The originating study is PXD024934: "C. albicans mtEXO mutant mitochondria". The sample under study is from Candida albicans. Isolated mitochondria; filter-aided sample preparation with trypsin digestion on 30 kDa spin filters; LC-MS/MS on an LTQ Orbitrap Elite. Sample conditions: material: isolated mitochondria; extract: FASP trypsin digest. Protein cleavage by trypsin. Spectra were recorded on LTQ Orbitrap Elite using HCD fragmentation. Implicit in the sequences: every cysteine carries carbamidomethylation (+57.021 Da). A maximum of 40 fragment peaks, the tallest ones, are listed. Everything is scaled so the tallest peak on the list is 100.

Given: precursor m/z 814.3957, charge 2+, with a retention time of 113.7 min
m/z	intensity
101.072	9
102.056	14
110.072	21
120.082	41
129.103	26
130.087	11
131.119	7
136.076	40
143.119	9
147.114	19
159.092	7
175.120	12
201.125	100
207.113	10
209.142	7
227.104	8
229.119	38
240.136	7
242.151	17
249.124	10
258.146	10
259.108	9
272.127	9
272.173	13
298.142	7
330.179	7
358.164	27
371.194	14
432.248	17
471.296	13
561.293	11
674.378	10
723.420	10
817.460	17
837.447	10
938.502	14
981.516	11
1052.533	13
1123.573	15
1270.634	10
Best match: DIEFANTYLEGVEK [fairly confident]
Chemical formula: C73H110N16O26 | Calculated mass: 1626.7777 Da | Precursor error: -0.5 ppm | Explained intensity: 62% | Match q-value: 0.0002 | From protein: Obg-like ATPase 1 (YBN5, A0A1D8PDE8) | Position in protein: 156-169
Identified fragments: y1 (147.114) | y4 (432.248) | y5 (561.293) | y6 (674.378) | y7 (837.447) | y9 (1052.533) | y10 (1123.573) | y11 (1270.634) | b2 (229.119) | b3 (358.164) | y1-H2O (129.103) | y1-NH3 (130.087) | y2-H2O (258.146) | a2 (201.125) | imm(E) (102.056) | imm(F) (120.082) | imm(Y) (136.076)